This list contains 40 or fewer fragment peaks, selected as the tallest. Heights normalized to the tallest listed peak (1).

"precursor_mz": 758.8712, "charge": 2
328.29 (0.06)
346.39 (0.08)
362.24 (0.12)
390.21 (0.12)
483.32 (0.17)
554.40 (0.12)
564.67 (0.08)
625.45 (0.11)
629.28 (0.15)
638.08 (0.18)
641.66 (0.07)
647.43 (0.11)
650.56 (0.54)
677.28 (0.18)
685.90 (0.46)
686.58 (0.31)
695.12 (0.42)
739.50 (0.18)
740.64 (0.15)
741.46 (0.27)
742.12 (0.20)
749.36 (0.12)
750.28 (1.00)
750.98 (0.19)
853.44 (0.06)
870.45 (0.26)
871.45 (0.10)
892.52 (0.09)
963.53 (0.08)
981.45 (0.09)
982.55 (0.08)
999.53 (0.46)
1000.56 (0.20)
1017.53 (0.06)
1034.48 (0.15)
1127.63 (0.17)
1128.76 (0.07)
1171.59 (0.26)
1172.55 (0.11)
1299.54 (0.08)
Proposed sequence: AGNFKEMNAAHQAK
Conf.: 99%
Other possibilities: nothing close
Theoretical neutral mass: 1515.7252 Da; Cleavages seen: 11 of 13; Protein: Uncharacterized protein (CGI_10005411, K1R4R5); Residues: 47-60; Protein's organism: Magallana gigas; Residues whose order the peaks leave open: A1-G2, A13-K14
Ion assignments: 346.39 (y3), 483.32 (y4), 554.40 (y5), 625.45 (y6), 739.50 (y7), 870.45 (y8), 999.53 (y9), 1127.63 (y10), 564.67 (y10++), 638.08 (y11++), 695.12 (y12++), 390.21 (b4), 647.43 (b6), 892.52 (b8), 963.53 (b9), 1034.48 (b10), 1171.59 (b11), 1299.54 (b12), 650.56 (b12++), 328.29 (y3-H2O), 853.44 (y8-NH3), 981.45 (y9-H2O), 629.28 (b6-H2O), 1017.53 (b10-NH3), 362.24 (a4), 685.90 (b13++ or y12-H2O++), 750.28 (precursor-H2O++), 871.45 (y8 isotope), 1000.56 (y9 isotope), 1128.76 (y10 isotope), 1172.55 (b11 isotope)

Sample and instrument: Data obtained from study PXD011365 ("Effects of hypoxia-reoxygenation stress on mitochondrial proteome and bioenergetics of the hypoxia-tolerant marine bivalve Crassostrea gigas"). The sample analysed here came from Magallana gigas. Digested with trypsin. Frag. method: CID. Fragments were measured at unit resolution, so match them within 0.5 m/z.